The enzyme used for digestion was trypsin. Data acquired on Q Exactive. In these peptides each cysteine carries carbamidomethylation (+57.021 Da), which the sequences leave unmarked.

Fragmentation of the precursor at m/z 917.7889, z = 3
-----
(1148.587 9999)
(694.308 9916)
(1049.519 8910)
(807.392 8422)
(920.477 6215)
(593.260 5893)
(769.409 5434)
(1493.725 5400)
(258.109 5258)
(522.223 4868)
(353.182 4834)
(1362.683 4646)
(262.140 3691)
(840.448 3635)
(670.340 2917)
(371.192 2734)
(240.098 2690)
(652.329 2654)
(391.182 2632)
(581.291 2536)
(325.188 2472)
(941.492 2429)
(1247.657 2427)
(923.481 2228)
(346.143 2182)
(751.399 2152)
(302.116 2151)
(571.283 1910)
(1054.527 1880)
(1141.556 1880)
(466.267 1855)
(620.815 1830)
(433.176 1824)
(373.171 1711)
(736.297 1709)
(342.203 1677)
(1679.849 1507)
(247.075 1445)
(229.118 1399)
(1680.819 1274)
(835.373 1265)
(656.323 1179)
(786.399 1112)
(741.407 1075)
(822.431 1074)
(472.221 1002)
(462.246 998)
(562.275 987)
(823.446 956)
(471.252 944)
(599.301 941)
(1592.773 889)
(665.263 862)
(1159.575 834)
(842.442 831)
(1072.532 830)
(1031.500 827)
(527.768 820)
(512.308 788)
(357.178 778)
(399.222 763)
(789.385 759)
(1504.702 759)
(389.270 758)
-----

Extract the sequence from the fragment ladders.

For precursor m/z 917.7889 and charge 3+: neutral mass 2750.345 Da.

From the C-terminus, the y series, with water plus one proton (19.018) as its origin:
y2 262.140: +243.122 = possibly D + K, or R + S (order not shown)
y3 391.182: +129.042 = E
y4 522.223: +131.041 = M
y5 593.260: +71.037 = A
y6 694.308: +101.048 = T
y7 807.392: +113.084 = L/I
y8 920.477: +113.085 = L/I
y9 1049.519: +129.042 = E
y10 1148.587: +99.068 = V
y11 1247.657: +99.070 = V
y12 1362.683: +115.026 = D
y13 1493.725: +131.042 = M
Mass difference, last y ion to MH+: 1257.63 = an open gap

Take a proton (1.007) as the start and read the b series from the N-terminus:
b2 258.109: +257.102 = possibly A + W, or C(+57.02) + P, or E + Q (order not shown)
b3 371.192: +113.083 = L/I
b5 599.301: +228.109 = possibly D + L/I, or E + V, or M + P (order not shown)
b6 670.340: +71.039 = A
b7 769.409: +99.069 = V
b8 840.448: +71.039 = A
b9 941.492: +101.044 = T
b10 1072.532: +131.040 = M
b11 1159.575: +87.043 = S
b 1504.702: +345.127 = an open gap

From b 1159.575, y 1493.725 and the neutral mass: 99.06 = V

That gives [257.102]L[228.109]AVATMSVMDVVELLTAME[243.122]; these steps do not settle the rest. L stands for leucine or isoleucine, which have the same mass.

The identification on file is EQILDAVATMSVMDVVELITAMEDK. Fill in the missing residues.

EQ weighs 257.101, for the gap of 257.102.
LD weighs 228.111, for the gap of 228.109.
DK weighs 243.122, for the gap of 243.122.
The peptide's calculated mass is 2750.343 Da.

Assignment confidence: secure, 99%
Peak labels:
y10	1148.587
y6	694.308
y9	1049.519
y7	807.392
y8	920.477
y5	593.260
b7	769.409
y13	1493.725
b2	258.109
y4	522.223
b3-H2O	353.182
y12	1362.683
y2	262.140
b8	840.448
b6	670.340
b3	371.192
b2-H2O	240.098
b6-H2O	652.329
y3	391.182
b5-H2O	581.291
b9	941.492
y11	1247.657
b9-H2O	923.481
int(VMD)	346.143
b7-H2O	751.399
b10-H2O	1054.527
b11-H2O	1141.556
b4-H2O	466.267
int(SVMD)	433.176
y3-H2O	373.171
int(ILD)	342.203
int(MD)	247.075
int(LD)	229.118
a7	741.407
b8-H2O	822.431
b8-H2O iso1	823.446
b5	599.301
b11	1159.575
b10	1072.532
y9-H2O	1031.500
int(DAVA)	357.178
int(LDAV)	399.222
y7-H2O	789.385
b14	1504.702